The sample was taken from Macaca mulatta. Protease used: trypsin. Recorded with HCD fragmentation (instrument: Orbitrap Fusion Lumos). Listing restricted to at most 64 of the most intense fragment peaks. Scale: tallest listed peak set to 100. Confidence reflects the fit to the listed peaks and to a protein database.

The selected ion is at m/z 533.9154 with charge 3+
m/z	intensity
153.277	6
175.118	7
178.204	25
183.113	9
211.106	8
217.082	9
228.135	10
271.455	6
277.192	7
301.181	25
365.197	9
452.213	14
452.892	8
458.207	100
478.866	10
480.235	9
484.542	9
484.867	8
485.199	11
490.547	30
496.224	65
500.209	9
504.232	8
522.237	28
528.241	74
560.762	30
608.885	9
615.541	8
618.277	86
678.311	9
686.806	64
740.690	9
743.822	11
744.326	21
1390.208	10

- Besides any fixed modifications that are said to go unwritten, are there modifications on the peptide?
  Yes, the peptide is modified: carbamidomethylation on C7.

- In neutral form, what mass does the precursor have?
  Evaluating 3 × (m/z − 1.00728) gives 1598.724 Da.

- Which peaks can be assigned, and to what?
  y1: 175.118
b2-NH3: 211.106
b2: 228.135
y5^2+: 301.181
b3: 365.197
y11^3+: 458.207
y12^3+: 496.224
precursor-NH3^3+: 528.241
y9^2+: 560.762
y10^2+: 618.277
y11^2+: 686.806
y12^2+: 743.822

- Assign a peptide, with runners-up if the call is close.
  INHDETC(+57.02)EQRAAR 99%